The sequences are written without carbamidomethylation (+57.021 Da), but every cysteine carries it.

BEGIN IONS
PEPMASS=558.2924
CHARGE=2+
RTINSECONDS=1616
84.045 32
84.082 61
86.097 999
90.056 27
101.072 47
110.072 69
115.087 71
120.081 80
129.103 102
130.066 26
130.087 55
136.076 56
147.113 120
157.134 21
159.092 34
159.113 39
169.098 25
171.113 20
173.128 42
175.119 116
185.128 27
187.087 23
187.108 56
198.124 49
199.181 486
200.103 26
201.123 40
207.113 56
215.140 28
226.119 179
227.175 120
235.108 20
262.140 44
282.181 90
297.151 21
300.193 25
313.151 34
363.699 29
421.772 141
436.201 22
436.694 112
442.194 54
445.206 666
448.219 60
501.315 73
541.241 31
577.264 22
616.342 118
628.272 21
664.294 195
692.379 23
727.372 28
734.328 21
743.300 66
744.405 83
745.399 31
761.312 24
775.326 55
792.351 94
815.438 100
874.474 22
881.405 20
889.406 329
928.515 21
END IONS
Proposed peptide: LLPQSEWDK
Assignment confidence: 99%
Mods: none | Matched intensity: 70% | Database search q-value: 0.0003 | Organism: Myxococcus xanthus | Measured neutral mass: 1114.570 Da | Order not shown by the fragments: none
Fragment matches:
84.045 imm(E-H2O)
84.082 imm(K-NH3)
86.097 imm(L/I)
101.072 imm(Q)
129.103 y1-H2O
130.087 y1-NH3
147.113 y1
159.092 imm(W)
198.124 int(PQ-CO)
199.181 a2
226.119 int(PQ)
227.175 b2
262.140 y2
313.151 int(PQS)
436.201 y7-H2O^2
436.694 y7-NH3^2
442.194 int(PQSE)
445.206 y7^2
448.219 y3
577.264 y4
628.272 int(PQSEW)
664.294 y5
743.300 int(PQSEWD)
775.326 y6-NH3
792.351 y6
889.406 y7
Apparently also in the isolation window: VSLAQDGGVLR [z=2] - y1 175.119, b2 187.108, b3 300.193, y5 501.315, y6 616.342, y7 744.405, y8 815.438

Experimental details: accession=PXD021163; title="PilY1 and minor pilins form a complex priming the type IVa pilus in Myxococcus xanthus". Biological source: Myxococcus xanthus DK 1622. Recorded for this sample: strain: DK1622 derivative. Protease used: trypsin. Instrument = Q Exactive.